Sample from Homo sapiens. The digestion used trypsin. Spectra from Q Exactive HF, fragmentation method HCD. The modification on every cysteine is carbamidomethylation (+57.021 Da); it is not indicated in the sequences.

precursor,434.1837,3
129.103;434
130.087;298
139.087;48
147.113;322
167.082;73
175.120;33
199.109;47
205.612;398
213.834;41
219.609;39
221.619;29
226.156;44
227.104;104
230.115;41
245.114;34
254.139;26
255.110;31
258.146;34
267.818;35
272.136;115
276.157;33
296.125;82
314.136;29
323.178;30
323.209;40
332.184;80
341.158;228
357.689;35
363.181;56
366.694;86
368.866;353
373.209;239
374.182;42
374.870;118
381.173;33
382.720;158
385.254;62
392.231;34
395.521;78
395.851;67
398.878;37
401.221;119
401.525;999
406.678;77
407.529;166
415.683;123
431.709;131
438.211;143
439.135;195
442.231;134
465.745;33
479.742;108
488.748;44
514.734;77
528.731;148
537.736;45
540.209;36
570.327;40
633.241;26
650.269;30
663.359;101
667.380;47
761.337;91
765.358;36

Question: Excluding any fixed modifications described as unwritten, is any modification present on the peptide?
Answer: Yes, the following: phosphorylation on S3 and phosphorylation on S7.

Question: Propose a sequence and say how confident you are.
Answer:
* DRS(+79.97)PPKS(+79.97)PEK, 99%

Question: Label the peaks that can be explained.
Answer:
y1-H2O	129.103
y1-NH3	130.087
y1	147.113
int PE-CO	199.109
b4-H3PO4(2+)	219.609
y4-H3PO4(2+)	221.619
int PK	226.156
int PE	227.104
b2-NH3	255.110
y2-H2O	258.146
b2	272.136
y2	276.157
int PPK	323.209
b6-H3PO4(2+)	332.184
b3-H3PO4	341.158
y3	373.209
b6(2+)	381.173
y7-H3PO4(2+)	382.720
p-H3PO4(3+)	401.525
b7-H3PO4(2+)	415.683
y7(2+)	431.709
b4-H3PO4	438.211
b3	439.135
y4-H3PO4	442.231
b9-H3PO4(2+)	528.731
y4	540.209
y5-H3PO4	570.327
b5	633.241
b6-H3PO4	663.359
y6-H3PO4	667.380
b6	761.337
y6	765.358

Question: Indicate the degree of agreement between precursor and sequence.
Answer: That is an error of +2.4 ppm, since the calculated m/z is 434.1827.

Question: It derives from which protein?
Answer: Serine/arginine repetitive matrix protein 2 (SRRM2, Q9UQ35), residues 402 to 411.

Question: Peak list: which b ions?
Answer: b2, b3, b5 and b6.

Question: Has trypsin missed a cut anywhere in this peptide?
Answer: Cleavage did not occur after R2 and K6; the total is 2.